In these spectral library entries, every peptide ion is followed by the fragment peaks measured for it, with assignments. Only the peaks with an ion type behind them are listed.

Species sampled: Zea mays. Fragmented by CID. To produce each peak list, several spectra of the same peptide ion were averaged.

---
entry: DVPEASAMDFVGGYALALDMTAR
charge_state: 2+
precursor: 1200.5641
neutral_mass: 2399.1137
m_z: [347.198,512.231,593.257,652.288,670.302,706.344,777.374,801.332,890.467,916.358,961.500,1063.412,1093.500,1094.004,1124.557,1162.510,1192.051,1238.607,1239.603]
intensity: [19.9,12.4,36.9,21.6,18.9,48.3,55.3,42.9,14.7,23.5,18.4,22.3,57.6,100.0,7.7,24.6,13.4,36.5,45.6]
ion: ["y3","b5","y5","b7-18","b7","y6","y7","b8","y8","b9","y9","b10","y21^2","y21^2 M+1","y10","b11","precursor-17^2","y12","y12 M+1"]
How sure: almost certain

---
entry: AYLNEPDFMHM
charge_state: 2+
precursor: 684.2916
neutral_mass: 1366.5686
m_z: [207.107,228.131,235.104,269.100,287.110,348.188,357.172,418.154,445.206,462.234,520.230,558.727,565.219,591.266,628.242,680.243,759.281,777.295,888.330,906.337,1003.355,1020.380,1116.441,1117.429,1133.466]
intensity: [6.3,4.9,16.0,5.9,15.9,7.2,10.4,11.3,6.7,6.2,6.2,3.7,9.6,12.1,12.0,8.2,3.5,100.0,21.2,27.2,9.1,66.0,4.7,6.0,28.3]
ion: ["a2","int(LN)","b2","y2-18","y2","b3","int(LNE)","y3","b4-17","b4","int(YLNE)","y9-17^2","y4","b5","int(PDFMH)","y5","y6-18","y6","y7-18","y7","y8-17","y8","y9-17","y9-17 M+1","y9"]
How sure: almost certain